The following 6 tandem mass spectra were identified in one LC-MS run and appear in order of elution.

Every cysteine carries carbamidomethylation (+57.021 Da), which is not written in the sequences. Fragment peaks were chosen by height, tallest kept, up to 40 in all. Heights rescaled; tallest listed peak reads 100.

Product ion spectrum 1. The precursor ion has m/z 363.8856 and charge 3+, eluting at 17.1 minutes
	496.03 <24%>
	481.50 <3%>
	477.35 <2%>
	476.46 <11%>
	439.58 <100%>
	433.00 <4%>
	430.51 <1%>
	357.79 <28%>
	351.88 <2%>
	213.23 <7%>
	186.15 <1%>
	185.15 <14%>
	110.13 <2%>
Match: VIYRTVNPK
Assignment confidence: fairly high
Could also be: nothing close
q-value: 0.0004
Assigned peaks:
439.58 → y(7)++
496.03 → y(8)++ +I
213.23 → b(2)+ +VI
185.15 → a(2)+
357.79 → y(6)++ or b(6)-H2O++

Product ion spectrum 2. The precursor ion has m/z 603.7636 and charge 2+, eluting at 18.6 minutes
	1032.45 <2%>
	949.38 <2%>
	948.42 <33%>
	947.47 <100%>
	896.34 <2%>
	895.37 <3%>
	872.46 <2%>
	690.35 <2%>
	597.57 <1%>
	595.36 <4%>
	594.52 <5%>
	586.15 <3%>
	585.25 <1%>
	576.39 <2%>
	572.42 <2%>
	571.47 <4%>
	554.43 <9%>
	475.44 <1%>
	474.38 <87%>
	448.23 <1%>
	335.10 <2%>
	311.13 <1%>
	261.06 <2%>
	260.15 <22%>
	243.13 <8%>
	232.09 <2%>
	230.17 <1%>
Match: VCPCNQLCR
Assignment confidence: high
Could also be: nothing close
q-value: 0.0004
Assigned peaks:
335.10 → y(2)+ +CR
448.23 → y(3)+ +L
947.47 → y(7)+
474.38 → y(7)++
554.43 → y(8)++ +C
260.15 → b(2)+ +VC
872.46 → b(7)+
1032.45 → b(8)+ +C
243.13 → b(2)-NH3+
232.09 → a(2)+
948.42 → y(7)+ isotope

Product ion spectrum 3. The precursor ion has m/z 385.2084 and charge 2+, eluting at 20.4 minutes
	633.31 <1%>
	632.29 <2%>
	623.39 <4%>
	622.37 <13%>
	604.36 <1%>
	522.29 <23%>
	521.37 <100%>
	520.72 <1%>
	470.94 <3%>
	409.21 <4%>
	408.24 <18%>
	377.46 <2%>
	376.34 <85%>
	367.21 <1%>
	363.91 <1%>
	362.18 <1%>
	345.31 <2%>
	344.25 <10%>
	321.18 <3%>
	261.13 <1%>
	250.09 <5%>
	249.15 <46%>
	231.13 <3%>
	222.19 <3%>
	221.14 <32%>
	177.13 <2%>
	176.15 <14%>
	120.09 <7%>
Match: FTISSSK
Assignment confidence: high
Could also be: nothing close
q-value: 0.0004
Assigned peaks:
321.18 → y(3)+ +SSK
408.24 → y(4)+ +S
521.37 → y(5)+ +I
622.37 → y(6)+ +T
249.15 → b(2)+ +FT
604.36 → y(6)-H2O+
231.13 → b(2)-H2O+
344.25 → b(3)-H2O+
221.14 → a(2)+
376.34 → parent-H2O++
409.21 → y(4)+ isotope
522.29 → y(5)+ isotope

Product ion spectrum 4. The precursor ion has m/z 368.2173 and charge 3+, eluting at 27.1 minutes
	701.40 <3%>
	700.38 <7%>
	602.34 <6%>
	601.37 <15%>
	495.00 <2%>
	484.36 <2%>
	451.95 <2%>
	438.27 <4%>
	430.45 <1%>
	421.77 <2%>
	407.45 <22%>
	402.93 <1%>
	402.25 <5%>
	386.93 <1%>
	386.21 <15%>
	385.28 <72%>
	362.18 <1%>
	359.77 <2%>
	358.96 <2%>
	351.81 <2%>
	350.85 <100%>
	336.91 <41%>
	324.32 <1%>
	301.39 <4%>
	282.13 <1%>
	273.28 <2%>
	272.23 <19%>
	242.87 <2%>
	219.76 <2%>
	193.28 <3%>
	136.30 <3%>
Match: EAVRYVLPR
Assignment confidence: high
Could also be: nothing close
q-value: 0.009
Assigned peaks:
272.23 → y(2)+ +PR
385.28 → y(3)+ +L
193.28 → y(3)++
484.36 → y(4)+ +V
402.25 → y(6)++ +RY
438.27 → b(4)-H2O+
601.37 → b(5)-H2O+
301.39 → b(5)-H2O++
700.38 → b(6)-H2O+
350.85 → b(6)-H2O++
407.45 → b(7)-H2O++
136.30 → immonium Y
386.21 → y(3)+ isotope

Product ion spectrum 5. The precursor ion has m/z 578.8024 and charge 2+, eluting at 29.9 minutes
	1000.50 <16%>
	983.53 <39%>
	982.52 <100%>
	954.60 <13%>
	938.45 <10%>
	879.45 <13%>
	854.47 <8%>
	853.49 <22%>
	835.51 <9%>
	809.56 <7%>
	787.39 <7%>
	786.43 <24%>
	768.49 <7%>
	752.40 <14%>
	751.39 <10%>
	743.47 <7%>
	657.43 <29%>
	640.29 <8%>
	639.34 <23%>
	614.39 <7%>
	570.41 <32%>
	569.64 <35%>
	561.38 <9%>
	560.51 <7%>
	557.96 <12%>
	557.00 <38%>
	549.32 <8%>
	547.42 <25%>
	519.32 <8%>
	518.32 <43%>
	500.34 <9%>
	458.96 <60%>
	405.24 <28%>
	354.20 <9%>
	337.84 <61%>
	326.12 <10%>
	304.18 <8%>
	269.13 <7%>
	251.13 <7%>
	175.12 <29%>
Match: [-17.0265]-QEIERLTER
Assignment confidence: high
Could also be: nothing close
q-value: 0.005
Assigned peaks:
175.12 → y(1)+ +R
304.18 → y(2)+ +E
405.24 → y(3)+ +T
518.32 → y(4)+ +L
337.84 → y(5)++ +R
458.96 → y(7)++ +IE
354.20 → b(3)+ +[-17.0265]-QEI
639.34 → b(5)+ +ER
752.40 → b(6)+ +L
853.49 → b(7)+ +T
982.52 → b(8)+ +E
500.34 → y(4)-H2O+
657.43 → y(5)-NH3+
786.43 → y(6)-NH3+
835.51 → b(7)-H2O+
326.12 → a(3)+
569.64 → parent-H2O++
519.32 → y(4)+ isotope
640.29 → b(5)+ isotope
787.39 → y(6)-NH3+ isotope
854.47 → b(7)+ isotope
983.53 → b(8)+ isotope

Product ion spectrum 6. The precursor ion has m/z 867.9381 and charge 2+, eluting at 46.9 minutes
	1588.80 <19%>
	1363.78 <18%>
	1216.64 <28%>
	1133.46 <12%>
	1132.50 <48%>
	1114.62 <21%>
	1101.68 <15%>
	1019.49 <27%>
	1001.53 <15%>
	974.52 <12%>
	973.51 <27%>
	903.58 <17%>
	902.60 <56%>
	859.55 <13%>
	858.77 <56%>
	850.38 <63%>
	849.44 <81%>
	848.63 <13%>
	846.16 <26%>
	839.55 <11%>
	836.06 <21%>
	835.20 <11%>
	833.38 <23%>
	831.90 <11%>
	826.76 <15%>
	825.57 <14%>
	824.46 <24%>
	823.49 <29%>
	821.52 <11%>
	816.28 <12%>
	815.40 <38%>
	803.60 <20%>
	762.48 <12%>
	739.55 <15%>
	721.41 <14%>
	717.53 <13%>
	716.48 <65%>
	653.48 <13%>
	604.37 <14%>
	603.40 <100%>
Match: ELEFDQAWISQQIK
Assignment confidence: high
Could also be: nothing close
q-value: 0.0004
Assigned peaks:
603.40 → y(5)+
716.48 → y(6)+ +I
902.60 → y(7)+ +W
973.51 → y(8)+ +A
1101.68 → y(9)+ +Q
1216.64 → y(10)+ +D
1363.78 → y(11)+ +F
803.60 → y(13)++ +LE
762.48 → b(6)+
833.38 → b(7)+ +A
1019.49 → b(8)+ +W
1132.50 → b(9)+ +I
1588.80 → b(13)+
815.40 → b(7)-H2O+
1001.53 → b(8)-H2O+
1114.62 → b(9)-H2O+
858.77 → parent-H2O++
604.37 → y(5)+ isotope
717.53 → y(6)+ isotope
816.28 → b(7)-H2O+ isotope
903.58 → y(7)+ isotope
974.52 → y(8)+ isotope
1133.46 → b(9)+ isotope

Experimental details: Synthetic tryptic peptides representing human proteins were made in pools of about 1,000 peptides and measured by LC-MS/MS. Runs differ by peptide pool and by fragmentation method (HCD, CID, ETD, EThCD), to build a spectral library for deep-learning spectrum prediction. Conditions of this sample: run type: standard; material: synthetic tryptic peptide pool. The instrument was Orbitrap Fusion ETD, and the fragmentation method was CID. Fragments were measured at unit resolution, so match them within 0.5 m/z. Origin: chemical peptide synthesis.